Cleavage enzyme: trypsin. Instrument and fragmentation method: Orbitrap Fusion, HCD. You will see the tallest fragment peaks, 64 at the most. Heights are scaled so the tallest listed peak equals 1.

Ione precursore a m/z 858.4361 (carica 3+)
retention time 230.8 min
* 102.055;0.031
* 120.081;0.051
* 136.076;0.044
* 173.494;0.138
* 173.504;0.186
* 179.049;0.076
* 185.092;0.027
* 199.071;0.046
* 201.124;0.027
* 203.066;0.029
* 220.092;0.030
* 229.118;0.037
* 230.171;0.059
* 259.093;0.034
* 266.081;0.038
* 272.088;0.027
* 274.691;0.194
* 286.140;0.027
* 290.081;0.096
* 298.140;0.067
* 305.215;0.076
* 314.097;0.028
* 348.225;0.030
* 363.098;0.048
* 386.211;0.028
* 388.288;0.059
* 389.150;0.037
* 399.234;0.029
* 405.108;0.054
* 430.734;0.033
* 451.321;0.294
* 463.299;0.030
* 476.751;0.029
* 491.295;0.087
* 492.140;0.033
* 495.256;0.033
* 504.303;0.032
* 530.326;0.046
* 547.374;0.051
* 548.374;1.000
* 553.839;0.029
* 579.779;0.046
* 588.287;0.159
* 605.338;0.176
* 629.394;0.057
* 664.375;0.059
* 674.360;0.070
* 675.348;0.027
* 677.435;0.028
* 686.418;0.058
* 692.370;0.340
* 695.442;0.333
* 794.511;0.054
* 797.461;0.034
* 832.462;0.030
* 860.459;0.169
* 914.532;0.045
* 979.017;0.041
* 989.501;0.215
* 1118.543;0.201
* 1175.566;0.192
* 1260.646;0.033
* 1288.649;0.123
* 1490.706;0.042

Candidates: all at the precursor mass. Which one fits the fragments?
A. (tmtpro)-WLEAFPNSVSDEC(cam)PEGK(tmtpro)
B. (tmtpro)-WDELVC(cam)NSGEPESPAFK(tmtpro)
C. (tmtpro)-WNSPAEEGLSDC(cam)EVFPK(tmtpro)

C. Matched b and y ions: 2 for A, 2 for B and 15 for C.

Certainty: confident
Peak identities: 548.374: y2, 692.370: b3, 695.442: y3, 451.321: y1, 989.501: b6, 1118.543: b7, 274.691: y2++, 1175.566: b8, 605.338: b2, 860.459: b5, 1288.649: b9, 290.081: internal-C(cam)E, 491.295: b1, 305.215: whole tag, 674.360: b3-H2O, 298.140: internal-PAE, 664.375: a3, 405.108: internal-DC(cam)E, 794.511: y4, 120.081: F immonium, 363.098: internal-SDC(cam), 1490.706: b11, 229.118: internal-EV, 389.150: internal-C(cam)EV, 259.093: internal-EE, 492.140: internal-SDC(cam)E, 102.055: E immonium, 348.225: y3++, 463.299: a1, 832.462: a5, 203.066: internal-SD, 677.435: y3-H2O, 201.124: internal-LS, 185.092: internal-SP, 675.348: b3-NH3